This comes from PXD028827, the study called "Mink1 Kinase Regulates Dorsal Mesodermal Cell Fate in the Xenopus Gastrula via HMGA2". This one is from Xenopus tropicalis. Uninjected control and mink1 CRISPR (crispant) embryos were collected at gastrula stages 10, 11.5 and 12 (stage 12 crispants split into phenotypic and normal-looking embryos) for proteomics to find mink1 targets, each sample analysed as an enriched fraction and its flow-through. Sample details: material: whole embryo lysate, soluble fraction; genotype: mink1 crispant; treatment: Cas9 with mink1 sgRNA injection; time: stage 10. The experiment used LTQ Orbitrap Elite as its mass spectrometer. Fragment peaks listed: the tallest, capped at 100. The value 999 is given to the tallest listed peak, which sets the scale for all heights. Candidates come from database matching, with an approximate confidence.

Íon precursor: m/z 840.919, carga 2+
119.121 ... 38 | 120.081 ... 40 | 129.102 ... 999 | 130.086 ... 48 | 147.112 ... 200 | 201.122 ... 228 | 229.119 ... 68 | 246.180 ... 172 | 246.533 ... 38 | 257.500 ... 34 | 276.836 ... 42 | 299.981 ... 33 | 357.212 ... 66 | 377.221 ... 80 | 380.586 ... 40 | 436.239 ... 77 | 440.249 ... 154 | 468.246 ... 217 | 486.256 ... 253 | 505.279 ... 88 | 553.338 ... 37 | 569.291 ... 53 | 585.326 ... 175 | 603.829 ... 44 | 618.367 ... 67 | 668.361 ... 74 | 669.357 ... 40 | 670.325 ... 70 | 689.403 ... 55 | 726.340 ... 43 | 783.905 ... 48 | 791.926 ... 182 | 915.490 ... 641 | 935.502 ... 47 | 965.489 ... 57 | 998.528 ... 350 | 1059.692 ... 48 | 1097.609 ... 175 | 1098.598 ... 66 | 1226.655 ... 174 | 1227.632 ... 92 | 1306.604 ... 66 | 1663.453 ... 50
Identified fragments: 147.112 -> y1 +K | 246.180 -> y2 +V | 377.221 -> y3 +M | 505.279 -> y4 +Q | 618.367 -> y5 +L | 689.403 -> y6 +A | 915.490 -> y8 +PE | 229.119 -> b2 +DL | 357.212 -> b3 +K | 486.256 -> b4 +E | 585.326 -> b5 +V | 129.102 -> y1-H2O | 130.086 -> y1-NH3 | 998.528 -> y9-H3PO4 | 1097.609 -> y10-H3PO4 | 1226.655 -> y11-H3PO4 | 1306.604 -> y11-H2O | 468.246 -> b4-H2O | 668.361 -> b6-H3PO4 | 965.489 -> b9-H3PO4 | 603.829 -> b11-H3PO4++ | 669.357 -> b12-H3PO4++ | 201.122 -> a2 | 791.926 -> prec-H3PO4++ | 670.325 -> internal-PEALQM | 1098.598 -> y10-H3PO4 M+1
First choice: DLKEVT(ph)PEALQMVK, confident
Chemical formula: C70H122N17O26PS
Calculated monoisotopic mass: 1679.8205 Da
Intensity explained: 84%
Precursor neutral mass: 1679.823 Da
Order not fixed by the main ion series: D1-L2, P7-E8